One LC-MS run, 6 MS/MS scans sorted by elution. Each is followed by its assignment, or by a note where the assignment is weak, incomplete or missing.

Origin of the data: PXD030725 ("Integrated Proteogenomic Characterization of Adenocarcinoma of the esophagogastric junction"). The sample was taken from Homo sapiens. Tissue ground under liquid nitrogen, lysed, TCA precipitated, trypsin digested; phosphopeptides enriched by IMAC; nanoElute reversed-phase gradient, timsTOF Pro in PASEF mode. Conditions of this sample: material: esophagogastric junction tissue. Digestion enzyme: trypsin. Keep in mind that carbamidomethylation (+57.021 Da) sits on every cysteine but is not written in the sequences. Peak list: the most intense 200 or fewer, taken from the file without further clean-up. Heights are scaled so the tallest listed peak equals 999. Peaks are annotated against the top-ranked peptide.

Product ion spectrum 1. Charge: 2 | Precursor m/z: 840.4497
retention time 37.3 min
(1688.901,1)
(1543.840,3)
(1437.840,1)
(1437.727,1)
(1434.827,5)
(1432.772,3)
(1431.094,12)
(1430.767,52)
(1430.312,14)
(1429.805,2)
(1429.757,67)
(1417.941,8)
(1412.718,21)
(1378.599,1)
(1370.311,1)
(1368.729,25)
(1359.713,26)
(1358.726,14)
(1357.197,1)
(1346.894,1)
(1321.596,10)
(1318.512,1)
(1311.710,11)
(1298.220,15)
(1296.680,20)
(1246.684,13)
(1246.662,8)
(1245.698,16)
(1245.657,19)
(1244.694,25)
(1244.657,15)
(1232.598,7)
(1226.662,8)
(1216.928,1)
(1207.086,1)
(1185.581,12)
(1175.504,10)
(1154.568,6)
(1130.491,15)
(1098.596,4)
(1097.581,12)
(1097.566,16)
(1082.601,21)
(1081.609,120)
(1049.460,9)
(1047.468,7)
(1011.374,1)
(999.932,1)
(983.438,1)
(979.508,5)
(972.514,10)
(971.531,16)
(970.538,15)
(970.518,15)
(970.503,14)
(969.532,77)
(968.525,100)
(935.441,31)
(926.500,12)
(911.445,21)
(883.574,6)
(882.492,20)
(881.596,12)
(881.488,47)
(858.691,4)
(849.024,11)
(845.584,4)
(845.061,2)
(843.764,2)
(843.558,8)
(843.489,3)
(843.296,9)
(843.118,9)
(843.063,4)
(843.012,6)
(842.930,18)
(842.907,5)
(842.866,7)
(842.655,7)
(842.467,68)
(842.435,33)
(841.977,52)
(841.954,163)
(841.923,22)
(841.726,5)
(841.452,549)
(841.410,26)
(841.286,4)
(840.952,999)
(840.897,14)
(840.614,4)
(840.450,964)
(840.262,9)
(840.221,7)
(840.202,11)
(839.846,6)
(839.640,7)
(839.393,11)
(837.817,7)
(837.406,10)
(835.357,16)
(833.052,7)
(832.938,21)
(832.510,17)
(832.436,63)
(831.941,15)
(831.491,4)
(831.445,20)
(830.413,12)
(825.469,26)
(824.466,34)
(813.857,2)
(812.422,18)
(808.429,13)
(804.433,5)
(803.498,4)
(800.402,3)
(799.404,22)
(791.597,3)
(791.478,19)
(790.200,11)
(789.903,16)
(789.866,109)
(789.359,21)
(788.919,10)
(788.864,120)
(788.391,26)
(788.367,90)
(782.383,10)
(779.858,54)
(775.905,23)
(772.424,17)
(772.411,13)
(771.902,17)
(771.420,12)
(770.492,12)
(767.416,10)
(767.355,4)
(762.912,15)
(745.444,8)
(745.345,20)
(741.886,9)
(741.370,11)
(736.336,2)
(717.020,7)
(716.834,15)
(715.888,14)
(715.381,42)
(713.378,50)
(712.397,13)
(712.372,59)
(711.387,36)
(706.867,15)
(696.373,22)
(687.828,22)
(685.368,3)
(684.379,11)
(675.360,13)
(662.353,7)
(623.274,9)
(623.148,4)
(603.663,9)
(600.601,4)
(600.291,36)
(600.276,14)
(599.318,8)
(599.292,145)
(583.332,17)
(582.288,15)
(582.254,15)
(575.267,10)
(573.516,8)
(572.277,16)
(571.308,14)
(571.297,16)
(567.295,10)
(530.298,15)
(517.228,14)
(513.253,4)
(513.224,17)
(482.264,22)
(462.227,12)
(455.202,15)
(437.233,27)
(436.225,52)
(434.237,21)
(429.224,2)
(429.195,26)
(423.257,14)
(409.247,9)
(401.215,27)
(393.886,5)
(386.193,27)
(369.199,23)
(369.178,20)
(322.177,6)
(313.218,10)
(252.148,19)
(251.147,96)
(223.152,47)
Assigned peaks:
* 369.199 = y3 +GHR
* 583.332 = y5 +TI
* 711.387 = y6 +Q
* 824.466 = y7 +I
* 881.488 = y8 +G
* 968.525 = y9 +S
* 1081.609 = y10 +I
* 1244.657 = y11 +Y
* 1358.726 = y12 +N
* 1429.757 = y13 +A
* 715.381 = y13(2+)
* 251.147 = b2 +HI
* 436.225 = b4 +AN
* 599.292 = b5 +Y
* 712.372 = b6 +I
* 799.404 = b7 +S
* 1097.581 = b10 +GIQ
* 1311.710 = b12 +TI
* 1368.729 = b13 +G
* 1226.662 = y11-H2O
* 1412.718 = y13-NH3
* 706.867 = y13-NH3(2+)
* 762.912 = y14-H2O(2+)
* 782.383 = b7-NH3
* 223.152 = a2
* 571.297 = a5
* 684.379 = a6
* 831.445 = p-H2O(2+)
* 840.450 = p(2+)
* 252.148 = b2 isotope
* 600.291 = b5 isotope
* 713.378 = b6 isotope
* 715.888 = y13(2+) isotope
* 800.402 = b7 isotope
* 825.469 = y7 isotope
* 831.941 = p-H2O(2+) isotope
* 840.952 = p(2+) isotope
* 841.452 = p(2+) 2nd isotope
* 841.954 = p(2+) 3rd isotope
* 882.492 = y8 isotope
* 969.532 = y9 isotope
* 970.538 = y9 2nd isotope
* 1245.657 = y11 isotope
* 1246.662 = y11 2nd isotope
* 1430.767 = y13 isotope
Candidates, best first:
  HIANYISGIQTIGHR [almost certain]
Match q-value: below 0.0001
Protein: Splicing factor 3B subunit 3 (SF3B3, Q15393)
Order not shown by the fragments: H1-I2, T11-I12, H14-R15

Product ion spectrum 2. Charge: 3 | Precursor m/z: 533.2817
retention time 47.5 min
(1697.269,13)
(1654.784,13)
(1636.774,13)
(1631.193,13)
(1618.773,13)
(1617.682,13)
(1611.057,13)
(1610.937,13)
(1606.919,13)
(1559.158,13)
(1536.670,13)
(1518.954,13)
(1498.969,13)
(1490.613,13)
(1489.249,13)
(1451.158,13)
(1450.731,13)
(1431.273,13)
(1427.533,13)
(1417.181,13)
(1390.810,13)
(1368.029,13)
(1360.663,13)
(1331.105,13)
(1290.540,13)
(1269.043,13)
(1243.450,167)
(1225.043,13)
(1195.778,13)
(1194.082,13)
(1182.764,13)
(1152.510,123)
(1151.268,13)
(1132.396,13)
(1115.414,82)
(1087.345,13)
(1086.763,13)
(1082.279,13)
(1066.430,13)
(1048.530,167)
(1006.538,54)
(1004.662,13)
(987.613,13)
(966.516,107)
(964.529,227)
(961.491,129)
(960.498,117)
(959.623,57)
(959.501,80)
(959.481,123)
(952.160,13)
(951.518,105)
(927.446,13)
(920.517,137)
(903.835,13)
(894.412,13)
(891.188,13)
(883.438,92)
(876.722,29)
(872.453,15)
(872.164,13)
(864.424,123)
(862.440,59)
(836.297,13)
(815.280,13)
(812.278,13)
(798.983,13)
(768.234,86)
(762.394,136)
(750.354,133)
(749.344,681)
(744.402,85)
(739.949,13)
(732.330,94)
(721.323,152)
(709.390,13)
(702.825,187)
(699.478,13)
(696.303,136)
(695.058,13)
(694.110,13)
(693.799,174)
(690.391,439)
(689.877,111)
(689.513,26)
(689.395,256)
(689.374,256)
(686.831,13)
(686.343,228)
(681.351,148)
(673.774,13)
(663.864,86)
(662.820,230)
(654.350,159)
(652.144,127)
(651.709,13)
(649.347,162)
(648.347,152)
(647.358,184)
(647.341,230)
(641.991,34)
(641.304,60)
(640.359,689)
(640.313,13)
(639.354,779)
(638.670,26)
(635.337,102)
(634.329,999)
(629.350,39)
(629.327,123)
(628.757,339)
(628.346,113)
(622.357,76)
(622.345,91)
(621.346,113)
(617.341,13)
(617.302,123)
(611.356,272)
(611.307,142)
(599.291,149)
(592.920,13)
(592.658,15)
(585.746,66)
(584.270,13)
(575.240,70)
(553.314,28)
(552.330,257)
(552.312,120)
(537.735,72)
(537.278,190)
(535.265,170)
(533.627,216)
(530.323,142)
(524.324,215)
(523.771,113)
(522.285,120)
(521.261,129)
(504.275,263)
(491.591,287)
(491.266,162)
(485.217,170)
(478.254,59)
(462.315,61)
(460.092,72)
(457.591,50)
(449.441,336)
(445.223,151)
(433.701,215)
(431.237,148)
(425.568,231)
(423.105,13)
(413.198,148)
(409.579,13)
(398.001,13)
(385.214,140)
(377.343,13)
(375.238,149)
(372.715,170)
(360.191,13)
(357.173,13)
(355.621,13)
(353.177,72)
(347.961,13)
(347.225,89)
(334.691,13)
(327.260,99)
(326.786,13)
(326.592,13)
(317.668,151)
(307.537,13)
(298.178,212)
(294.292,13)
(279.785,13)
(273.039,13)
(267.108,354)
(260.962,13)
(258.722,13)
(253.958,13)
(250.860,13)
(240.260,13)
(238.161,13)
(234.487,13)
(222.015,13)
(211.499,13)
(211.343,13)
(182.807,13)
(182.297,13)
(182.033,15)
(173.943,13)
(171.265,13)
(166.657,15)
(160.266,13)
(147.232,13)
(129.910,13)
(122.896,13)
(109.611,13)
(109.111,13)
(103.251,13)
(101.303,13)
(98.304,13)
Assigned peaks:
* 537.278 = y4
* 634.329 = y5 +P
* 317.668 = y5(2+)
* 749.344 = y6 +D
* 862.440 = y7 +I
* 959.501 = y8 +P
* 523.771 = y9(2+) +S
* 552.330 = b6
* 639.354 = b7 +S
* 964.529 = b10 +PID
* 617.302 = y5-NH3
* 732.330 = y6-NH3
* 599.291 = y11-NH3(2+)
* 621.346 = b7-H2O
* 360.191 = b8-NH3(2+)
* 522.285 = b11-H2O(2+)
* 298.178 = SPI internal
* 622.345 = b7-H2O isotope
* 635.337 = y5 isotope
* 750.354 = y6 isotope
Candidates, best first:
  RGGIPASPIDPFQSR [highly likely]
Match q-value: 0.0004
Protein: E3 ubiquitin-protein ligase TRIM47 (TRIM47, Q96LD4)
Order not shown by the fragments: R1-A6, F12-R15

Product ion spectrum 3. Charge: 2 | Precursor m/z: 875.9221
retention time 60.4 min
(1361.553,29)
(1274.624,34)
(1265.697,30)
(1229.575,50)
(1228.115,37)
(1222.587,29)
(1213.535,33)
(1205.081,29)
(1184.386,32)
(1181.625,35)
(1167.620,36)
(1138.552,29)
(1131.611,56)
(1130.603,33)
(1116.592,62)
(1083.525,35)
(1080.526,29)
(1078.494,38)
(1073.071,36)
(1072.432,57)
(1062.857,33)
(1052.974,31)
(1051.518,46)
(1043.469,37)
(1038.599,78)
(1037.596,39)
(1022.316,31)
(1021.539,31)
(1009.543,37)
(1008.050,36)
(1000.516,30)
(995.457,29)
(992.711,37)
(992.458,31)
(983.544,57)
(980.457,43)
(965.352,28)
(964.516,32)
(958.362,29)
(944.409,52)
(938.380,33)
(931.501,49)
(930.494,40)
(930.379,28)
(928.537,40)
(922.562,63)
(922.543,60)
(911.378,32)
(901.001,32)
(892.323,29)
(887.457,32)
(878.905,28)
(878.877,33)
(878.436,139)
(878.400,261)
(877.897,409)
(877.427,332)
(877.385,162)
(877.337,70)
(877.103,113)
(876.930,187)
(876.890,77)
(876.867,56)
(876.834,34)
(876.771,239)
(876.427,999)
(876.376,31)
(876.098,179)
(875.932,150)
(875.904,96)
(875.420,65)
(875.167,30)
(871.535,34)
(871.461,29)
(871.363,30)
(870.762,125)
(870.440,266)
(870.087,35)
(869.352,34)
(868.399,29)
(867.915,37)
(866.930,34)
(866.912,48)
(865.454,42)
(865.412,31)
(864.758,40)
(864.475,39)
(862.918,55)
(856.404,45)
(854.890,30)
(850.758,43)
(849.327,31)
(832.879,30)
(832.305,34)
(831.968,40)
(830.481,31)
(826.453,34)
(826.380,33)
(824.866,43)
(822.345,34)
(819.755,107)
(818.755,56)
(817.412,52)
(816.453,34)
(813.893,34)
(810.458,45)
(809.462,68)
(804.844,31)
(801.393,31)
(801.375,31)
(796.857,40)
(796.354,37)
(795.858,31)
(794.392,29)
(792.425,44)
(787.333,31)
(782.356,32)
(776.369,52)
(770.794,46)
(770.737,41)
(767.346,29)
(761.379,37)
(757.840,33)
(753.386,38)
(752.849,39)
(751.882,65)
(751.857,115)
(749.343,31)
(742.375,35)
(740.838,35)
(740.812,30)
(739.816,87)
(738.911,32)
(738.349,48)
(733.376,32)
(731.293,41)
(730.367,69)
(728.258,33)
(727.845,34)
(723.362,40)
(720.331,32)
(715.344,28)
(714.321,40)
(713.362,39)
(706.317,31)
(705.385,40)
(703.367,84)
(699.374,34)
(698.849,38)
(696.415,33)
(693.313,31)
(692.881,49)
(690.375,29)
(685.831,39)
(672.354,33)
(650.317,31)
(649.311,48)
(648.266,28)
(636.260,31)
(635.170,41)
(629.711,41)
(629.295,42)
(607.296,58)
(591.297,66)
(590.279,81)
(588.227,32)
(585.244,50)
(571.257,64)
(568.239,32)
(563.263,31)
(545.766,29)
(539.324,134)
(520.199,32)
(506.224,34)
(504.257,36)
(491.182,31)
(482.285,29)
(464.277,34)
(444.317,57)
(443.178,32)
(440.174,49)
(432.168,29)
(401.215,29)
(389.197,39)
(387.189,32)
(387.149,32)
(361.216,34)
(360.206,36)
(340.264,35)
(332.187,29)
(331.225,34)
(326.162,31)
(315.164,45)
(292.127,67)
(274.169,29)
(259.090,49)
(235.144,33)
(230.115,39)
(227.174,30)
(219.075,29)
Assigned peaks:
* 590.279 = y5
* 703.367 = y6 +L
* 816.453 = y7 +L
* 930.494 = y8 +N
* 1116.592 = y9 +W
* 751.857 = y12(2+) +QEE
* 506.224 = b4
* 866.912 = p-H2O(2+)
Candidates, best first:
  FTQEEWNLLSEAQR [highly likely]
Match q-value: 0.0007
Order not shown by the fragments: F1-T2, Q3-E4, S10-R14

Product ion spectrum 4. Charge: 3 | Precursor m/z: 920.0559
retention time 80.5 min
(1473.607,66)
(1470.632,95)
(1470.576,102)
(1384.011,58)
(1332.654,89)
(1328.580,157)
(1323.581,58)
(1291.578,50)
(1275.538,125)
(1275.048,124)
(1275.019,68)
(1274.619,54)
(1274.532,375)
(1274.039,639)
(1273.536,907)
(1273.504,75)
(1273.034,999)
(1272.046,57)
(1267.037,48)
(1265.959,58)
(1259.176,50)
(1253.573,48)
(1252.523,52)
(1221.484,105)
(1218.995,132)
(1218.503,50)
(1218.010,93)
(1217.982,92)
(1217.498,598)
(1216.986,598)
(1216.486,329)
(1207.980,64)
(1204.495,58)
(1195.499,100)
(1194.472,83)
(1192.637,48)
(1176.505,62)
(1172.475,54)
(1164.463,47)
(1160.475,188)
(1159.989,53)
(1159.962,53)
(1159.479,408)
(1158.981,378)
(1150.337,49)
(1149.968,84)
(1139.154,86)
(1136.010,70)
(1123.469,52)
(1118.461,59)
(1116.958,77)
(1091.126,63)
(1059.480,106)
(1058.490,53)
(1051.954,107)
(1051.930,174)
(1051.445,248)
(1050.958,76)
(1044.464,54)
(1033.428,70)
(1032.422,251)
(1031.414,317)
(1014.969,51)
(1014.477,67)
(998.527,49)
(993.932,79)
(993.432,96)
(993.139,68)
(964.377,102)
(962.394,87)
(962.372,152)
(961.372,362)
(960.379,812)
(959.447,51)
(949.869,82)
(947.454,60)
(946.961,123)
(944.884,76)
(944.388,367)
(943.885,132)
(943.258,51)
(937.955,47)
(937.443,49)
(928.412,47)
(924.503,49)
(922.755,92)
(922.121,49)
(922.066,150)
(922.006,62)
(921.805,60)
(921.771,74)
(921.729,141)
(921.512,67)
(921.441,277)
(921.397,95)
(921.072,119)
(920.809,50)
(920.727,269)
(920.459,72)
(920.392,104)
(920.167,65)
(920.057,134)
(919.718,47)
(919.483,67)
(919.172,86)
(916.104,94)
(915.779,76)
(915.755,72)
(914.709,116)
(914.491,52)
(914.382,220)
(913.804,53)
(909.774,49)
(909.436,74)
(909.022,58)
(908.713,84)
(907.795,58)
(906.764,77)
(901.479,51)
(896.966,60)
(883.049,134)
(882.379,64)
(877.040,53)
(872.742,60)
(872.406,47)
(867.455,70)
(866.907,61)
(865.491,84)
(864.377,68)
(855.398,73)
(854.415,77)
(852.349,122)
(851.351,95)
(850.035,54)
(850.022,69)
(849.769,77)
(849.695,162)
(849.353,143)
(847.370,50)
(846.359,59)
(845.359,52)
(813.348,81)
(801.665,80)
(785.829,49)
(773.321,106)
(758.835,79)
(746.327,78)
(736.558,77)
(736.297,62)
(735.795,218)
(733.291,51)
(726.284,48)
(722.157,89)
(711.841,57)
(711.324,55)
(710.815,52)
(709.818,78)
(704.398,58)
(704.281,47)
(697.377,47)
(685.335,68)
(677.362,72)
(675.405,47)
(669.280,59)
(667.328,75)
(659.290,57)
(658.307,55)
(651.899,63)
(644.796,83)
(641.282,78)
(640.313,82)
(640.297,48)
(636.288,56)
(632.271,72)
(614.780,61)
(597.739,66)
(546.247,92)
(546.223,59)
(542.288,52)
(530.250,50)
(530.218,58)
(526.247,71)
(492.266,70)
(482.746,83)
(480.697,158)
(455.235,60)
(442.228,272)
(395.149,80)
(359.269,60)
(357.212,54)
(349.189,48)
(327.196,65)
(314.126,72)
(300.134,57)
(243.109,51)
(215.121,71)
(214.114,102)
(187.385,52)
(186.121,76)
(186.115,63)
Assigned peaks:
* 960.379 = y7
* 480.697 = y7(2+)
* 1031.414 = y8 +A
* 1194.472 = y9 +Y
* 597.739 = y9(2+)
* 1470.576 = y11 +EF
* 735.795 = y11(2+)
* 943.885 = y14(2+) +WMV
* 993.432 = y15(2+) +V
* 1050.958 = y16(2+) +D
* 1158.981 = y18(2+) +SE
* 1216.486 = y19(2+) +D
* 1273.034 = y20(2+) +L
* 214.114 = b2 +NV
* 327.196 = b3 +L
* 442.228 = b4 +D
* 658.307 = b6 +SE
* 773.321 = b7 +D
* 872.406 = b8 +V
* 1058.490 = b9 +W
* 1149.968 = y18-H2O(2+)
* 1207.980 = y19-NH3(2+)
* 640.297 = b6-H2O
* 641.282 = b6-NH3
* 1172.475 = b10-NH3
* 186.121 = a2
* 914.382 = p-NH3(3+)
* 920.057 = p(3+)
* 736.297 = y11(2+) isotope
* 914.709 = p-NH3(3+) isotope
* 920.392 = p(3+) isotope
* 920.727 = p(3+) 2nd isotope
* 993.932 = y15(2+) isotope
* 1032.422 = y8 isotope
* 1033.428 = y8 2nd isotope
* 1159.479 = y18(2+) isotope
* 1159.989 = y18(2+) 2nd isotope
* 1216.986 = y19(2+) isotope
* 1217.498 = y19(2+) 2nd isotope
* 1218.010 = y19(2+) 3rd isotope
* 1273.536 = y20(2+) isotope
* 1274.039 = y20(2+) 2nd isotope
* 1274.532 = y20(2+) 3rd isotope
Candidates, best first:
  NVLDSEDVWMVEFYAPW(ox)CGHCK [about even]
  NVLDSEDVWMVEFYAPWCGH(ox)CK [less likely]
  NVLDSEDVWMVEFYAP(ox)WCGHCK [less likely]
Protein: Protein disulfide-isomerase A6 (PDIA6, Q15084)

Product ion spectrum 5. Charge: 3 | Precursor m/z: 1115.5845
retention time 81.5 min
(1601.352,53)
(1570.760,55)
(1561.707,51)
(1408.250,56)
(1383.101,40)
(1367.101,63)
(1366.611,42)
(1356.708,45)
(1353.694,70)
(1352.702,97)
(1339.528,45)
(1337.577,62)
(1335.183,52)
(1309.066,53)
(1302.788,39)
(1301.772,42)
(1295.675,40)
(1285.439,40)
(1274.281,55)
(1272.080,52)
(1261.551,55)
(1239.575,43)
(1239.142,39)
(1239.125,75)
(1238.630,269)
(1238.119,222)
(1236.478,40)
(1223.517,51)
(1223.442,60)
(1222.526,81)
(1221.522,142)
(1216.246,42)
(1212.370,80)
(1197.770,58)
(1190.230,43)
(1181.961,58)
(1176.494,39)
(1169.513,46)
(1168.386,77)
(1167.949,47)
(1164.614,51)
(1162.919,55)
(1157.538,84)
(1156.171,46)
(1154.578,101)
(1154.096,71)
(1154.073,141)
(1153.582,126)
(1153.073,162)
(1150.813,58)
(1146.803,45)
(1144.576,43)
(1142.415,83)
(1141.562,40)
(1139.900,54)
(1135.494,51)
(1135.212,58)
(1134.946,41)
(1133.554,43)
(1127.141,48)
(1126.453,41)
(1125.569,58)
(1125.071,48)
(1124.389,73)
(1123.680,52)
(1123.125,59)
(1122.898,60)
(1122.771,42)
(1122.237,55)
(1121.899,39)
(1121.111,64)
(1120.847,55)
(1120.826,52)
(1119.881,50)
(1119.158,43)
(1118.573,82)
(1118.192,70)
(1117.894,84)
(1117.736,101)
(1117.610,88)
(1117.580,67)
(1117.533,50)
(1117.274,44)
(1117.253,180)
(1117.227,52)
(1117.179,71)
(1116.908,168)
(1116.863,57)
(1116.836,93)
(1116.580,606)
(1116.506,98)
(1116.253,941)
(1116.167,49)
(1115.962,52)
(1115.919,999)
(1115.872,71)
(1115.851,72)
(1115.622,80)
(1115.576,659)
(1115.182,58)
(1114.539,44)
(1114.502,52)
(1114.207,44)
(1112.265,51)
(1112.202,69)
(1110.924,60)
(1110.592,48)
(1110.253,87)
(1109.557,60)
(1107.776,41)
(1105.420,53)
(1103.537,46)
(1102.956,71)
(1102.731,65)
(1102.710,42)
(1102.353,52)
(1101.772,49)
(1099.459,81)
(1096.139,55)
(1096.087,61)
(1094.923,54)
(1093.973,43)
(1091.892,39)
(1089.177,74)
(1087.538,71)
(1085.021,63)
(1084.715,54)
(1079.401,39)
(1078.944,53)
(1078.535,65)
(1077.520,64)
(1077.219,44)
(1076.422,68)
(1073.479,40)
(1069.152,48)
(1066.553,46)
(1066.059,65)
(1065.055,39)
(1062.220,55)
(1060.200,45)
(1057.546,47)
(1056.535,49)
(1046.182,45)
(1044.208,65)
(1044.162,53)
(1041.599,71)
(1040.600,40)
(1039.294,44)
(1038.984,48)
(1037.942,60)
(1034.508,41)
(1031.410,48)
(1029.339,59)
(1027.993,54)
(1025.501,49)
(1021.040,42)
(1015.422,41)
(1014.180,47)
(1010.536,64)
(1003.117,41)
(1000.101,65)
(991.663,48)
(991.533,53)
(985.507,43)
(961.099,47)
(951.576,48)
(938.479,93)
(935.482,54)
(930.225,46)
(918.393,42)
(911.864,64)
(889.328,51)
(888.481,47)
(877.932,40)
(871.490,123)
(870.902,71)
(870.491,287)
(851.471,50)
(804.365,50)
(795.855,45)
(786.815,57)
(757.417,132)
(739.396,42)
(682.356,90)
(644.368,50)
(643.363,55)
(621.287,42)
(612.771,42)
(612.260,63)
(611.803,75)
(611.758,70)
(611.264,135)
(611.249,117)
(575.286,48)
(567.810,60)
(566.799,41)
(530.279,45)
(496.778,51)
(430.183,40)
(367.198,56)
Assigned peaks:
* 566.799 = y11(2+)
* 938.479 = y18(2+)
* 1153.073 = y23(2+)
* 1238.119 = y25(2+) +GI
* 1408.250 = y28(2+) +INI
* 1044.208 = y31(3+) +TDV
* 530.279 = b5
* 643.363 = b6 +I
* 757.417 = b7 +N
* 870.491 = b8 +I
* 1040.600 = b10 +GI
* 1356.708 = b14
* 1087.538 = y21-NH3(2+)
* 1144.576 = y23-NH3(2+)
* 739.396 = b7-H2O
* 1115.576 = p(3+)
* 871.490 = b8 isotope
* 1153.582 = y23(2+) isotope
* 1238.630 = y25(2+) isotope
* 1239.125 = y25(2+) 2nd isotope
* 1239.142 = y25(2+) 2nd isotope
Candidates, best first:
  TITDVINIGIGGSDLGPLM(ox)VTEALKPYSSGGPR [about even]

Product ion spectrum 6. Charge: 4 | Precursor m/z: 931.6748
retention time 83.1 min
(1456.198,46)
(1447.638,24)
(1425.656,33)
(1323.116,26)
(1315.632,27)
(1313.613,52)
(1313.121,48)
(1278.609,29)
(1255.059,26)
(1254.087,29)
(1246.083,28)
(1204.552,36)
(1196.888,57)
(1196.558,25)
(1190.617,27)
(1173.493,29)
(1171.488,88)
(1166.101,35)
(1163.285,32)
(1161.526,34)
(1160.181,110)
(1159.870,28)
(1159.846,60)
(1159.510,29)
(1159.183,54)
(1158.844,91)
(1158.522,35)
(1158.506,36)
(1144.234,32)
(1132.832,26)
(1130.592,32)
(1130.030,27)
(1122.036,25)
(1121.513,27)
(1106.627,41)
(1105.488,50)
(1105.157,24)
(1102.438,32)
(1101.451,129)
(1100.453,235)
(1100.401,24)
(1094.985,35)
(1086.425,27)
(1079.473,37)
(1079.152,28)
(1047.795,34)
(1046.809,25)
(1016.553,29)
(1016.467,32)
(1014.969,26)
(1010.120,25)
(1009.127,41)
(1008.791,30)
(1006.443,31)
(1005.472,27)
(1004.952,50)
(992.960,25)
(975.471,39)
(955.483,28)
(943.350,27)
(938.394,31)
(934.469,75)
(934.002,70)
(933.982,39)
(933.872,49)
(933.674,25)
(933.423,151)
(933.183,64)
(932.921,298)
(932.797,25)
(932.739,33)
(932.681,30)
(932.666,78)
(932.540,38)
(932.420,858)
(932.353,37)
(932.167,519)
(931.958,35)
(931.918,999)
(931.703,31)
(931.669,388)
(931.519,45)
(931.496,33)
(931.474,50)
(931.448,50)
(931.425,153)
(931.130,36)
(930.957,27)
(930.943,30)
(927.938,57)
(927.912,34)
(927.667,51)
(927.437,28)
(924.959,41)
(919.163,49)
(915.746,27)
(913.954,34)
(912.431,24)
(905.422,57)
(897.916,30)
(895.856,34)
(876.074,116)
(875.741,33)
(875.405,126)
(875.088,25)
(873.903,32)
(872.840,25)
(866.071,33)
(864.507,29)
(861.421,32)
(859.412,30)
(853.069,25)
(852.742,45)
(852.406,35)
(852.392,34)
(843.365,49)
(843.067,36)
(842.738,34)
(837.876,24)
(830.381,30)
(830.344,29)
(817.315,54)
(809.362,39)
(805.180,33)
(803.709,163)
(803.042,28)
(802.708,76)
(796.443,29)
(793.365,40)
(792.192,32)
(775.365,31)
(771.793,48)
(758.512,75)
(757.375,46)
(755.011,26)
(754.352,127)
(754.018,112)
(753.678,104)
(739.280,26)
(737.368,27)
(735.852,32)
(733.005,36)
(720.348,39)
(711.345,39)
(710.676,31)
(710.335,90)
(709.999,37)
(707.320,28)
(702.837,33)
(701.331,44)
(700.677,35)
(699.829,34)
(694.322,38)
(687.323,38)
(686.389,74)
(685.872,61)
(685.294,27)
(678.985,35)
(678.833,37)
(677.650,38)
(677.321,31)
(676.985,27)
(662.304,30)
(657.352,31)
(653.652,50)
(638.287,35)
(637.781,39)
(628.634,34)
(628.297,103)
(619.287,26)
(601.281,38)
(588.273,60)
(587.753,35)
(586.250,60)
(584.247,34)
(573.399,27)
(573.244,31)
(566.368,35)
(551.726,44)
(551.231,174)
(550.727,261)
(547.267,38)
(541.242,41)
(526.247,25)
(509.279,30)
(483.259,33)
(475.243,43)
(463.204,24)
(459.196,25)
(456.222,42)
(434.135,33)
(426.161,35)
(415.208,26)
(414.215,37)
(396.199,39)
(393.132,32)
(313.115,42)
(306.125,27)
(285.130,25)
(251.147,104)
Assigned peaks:
* 463.204 = y3 +CQR
* 817.315 = y6 +CGH
* 1100.453 = y8 +PW
* 550.727 = y8(2+)
* 1171.488 = y9 +A
* 586.250 = y9(2+)
* 1254.087 = y21(2+)
* 915.746 = y23(3+) +TH
* 1046.809 = y26(3+) +DMF
* 1158.506 = y29(3+) +YTA
* 251.147 = b2 +HL
* 414.215 = b3 +Y
* 701.331 = b6 +TAD
* 637.781 = b11(2+)
* 694.322 = b12(2+) +I
* 1014.969 = b18(2+)
* 676.985 = b18(3+)
* 709.999 = b19(3+) +V
* 1130.030 = b20(2+) +M
* 753.678 = b20(3+)
* 802.708 = b21(3+) +F
* 875.405 = b23(3+) +FA
* 396.199 = b3-H2O
* 793.365 = b14-NH3(2+)
* 1006.443 = b18-NH3(2+)
* 1121.513 = b20-NH3(2+)
* 931.669 = p(4+)
* 551.231 = y8(2+) isotope
* 638.287 = b11(2+) isotope
* 677.321 = b18(3+) isotope
* 677.650 = b18(3+) 2nd isotope
* 710.335 = b19(3+) isotope
* 754.018 = b20(3+) isotope
* 754.352 = b20(3+) 2nd isotope
* 803.042 = b21(3+) isotope
* 875.741 = b23(3+) isotope
* 931.918 = p(4+) isotope
* 932.167 = p(4+) 2nd isotope
* 932.420 = p(4+) 3rd isotope
* 1101.451 = y8 isotope
* 1158.844 = y29(3+) isotope
* 1159.183 = y29(3+) 2nd isotope
* 1159.510 = y29(3+) 3rd isotope
Candidates, best first:
  HLYTADMFTHGIQSAAHFVMFFAPWCGHCQR [highly likely]
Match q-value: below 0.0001
Protein: Thioredoxin domain-containing protein 5 (TXNDC5, Q8NBS9)
Order not shown by the fragments: H1-L2, T4-A5, M7-F8, T9-H10, Q13-F18, P24-W25, C26-H28, C29-R31